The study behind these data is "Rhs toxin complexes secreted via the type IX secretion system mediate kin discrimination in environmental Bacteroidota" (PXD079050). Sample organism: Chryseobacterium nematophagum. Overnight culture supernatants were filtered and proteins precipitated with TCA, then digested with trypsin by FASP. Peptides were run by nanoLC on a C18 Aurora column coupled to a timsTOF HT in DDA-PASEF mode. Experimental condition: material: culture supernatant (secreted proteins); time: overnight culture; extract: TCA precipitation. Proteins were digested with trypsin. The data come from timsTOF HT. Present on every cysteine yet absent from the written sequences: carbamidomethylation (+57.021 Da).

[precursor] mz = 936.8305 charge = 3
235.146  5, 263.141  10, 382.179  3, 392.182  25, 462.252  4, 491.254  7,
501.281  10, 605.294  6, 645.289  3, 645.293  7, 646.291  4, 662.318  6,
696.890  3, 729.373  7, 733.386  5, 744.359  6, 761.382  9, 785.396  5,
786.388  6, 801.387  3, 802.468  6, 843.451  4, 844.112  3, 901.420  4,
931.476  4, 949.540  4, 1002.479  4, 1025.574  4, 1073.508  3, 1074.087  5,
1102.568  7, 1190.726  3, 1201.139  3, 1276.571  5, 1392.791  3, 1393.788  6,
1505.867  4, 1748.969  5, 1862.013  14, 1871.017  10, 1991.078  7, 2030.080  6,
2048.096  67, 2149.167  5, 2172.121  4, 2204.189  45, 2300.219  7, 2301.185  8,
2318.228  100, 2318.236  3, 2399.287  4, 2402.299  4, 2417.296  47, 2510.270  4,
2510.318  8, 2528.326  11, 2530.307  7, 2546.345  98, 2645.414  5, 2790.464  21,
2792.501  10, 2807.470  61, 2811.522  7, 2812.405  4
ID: YVEVNGVGEINEISDKLFAEVEKVK (very high)
Mods: none | Precursor mass error: +3.7 ppm | Observed mass: 2807.470 Da
Ions assigned: 802.468 y7, 949.540 y8, 1190.726 y10, 1392.791 y12, 696.890 y12 2+, 1505.867 y13, 1748.969 y15, 1862.013 y16, 1991.078 y17, 2048.096 y18, 1074.087 y19 2+, 2204.189 y20, 2318.228 y21, 2417.296 y22, 2546.345 y23, 2645.414 y24, 263.141 b2, 392.182 b3, 491.254 b4, 605.294 b5, 662.318 b6, 761.382 b7, 2030.080 y18-H2O, 2300.219 y21-H2O, 2301.185 y21-NH3, 2399.287 y22-H2O, 2528.326 y23-H2O, 645.289 b6-NH3, 744.359 b7-NH3, 801.387 b8-NH3, 235.146 a2, 733.386 a7